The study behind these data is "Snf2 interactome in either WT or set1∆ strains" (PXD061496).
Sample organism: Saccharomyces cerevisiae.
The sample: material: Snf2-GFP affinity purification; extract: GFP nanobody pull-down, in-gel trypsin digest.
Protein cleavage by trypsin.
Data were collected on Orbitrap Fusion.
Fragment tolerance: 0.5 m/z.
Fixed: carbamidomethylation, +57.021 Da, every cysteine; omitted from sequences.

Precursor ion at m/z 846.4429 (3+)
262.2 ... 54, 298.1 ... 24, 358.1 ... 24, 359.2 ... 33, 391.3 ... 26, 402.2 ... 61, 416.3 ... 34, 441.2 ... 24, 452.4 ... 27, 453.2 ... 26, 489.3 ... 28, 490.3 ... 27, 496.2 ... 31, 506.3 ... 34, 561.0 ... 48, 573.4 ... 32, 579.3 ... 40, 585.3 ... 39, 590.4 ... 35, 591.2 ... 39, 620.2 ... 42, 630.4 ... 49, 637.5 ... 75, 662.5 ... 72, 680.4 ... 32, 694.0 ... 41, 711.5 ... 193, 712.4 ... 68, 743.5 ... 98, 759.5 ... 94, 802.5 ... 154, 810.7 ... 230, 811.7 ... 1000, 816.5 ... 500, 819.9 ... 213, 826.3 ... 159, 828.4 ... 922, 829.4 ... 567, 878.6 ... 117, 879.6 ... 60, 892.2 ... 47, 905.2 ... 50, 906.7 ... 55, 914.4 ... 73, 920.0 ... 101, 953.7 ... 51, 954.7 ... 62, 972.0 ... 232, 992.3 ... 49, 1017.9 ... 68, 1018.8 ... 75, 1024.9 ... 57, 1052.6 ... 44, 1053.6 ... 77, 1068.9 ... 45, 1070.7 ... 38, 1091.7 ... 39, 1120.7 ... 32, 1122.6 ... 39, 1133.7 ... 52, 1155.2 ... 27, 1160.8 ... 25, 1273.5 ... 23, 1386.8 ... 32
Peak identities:
402.2 → y4
711.5 → y7
1052.6 → y11
1273.5 → b10
1386.8 → b11
694.0 → b11++
743.5 → b12++
878.6 → b15++
441.2 → b4-H2O
712.4 → y7 isotope
Potential peptides:
- VTEEFNFDQYIVVNGAPVIPSAK [favoured]